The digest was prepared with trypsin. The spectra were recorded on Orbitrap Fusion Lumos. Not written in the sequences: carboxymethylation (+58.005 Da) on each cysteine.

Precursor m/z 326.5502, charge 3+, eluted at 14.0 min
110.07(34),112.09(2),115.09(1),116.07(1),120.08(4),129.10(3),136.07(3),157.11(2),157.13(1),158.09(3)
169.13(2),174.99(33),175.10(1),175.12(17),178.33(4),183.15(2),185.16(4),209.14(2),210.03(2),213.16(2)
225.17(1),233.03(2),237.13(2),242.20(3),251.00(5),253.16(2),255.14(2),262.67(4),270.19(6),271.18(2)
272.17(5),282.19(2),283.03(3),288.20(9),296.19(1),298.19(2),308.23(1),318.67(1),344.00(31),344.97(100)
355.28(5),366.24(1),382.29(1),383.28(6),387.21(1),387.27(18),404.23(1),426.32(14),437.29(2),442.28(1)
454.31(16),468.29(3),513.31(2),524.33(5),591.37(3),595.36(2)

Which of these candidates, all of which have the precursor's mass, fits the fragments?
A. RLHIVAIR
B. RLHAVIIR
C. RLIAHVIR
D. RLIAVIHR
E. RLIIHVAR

Which one? C, RLIAHVIR. Match counts for b and y ions: 3 for A, 3 for B, 12 for C, 8 for D and 5 for E.

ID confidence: 0.99
Peak annotations: imm(H) 110.07, imm(R-NH3) 112.09, y1-H2O 157.11, y1-NH3 158.09, y1 175.12, a2 242.20, b2-NH3 253.16, y4++ 262.67, b2 270.19, y2-NH3 271.18, y2 288.20, b5++ 296.19, y5++ 298.19, a3 355.28, b3-NH3 366.24, b3 383.28, y3 387.27, a4 426.32, b4-NH3 437.29, b4 454.31, y4 524.33, b5 591.37, y5 595.36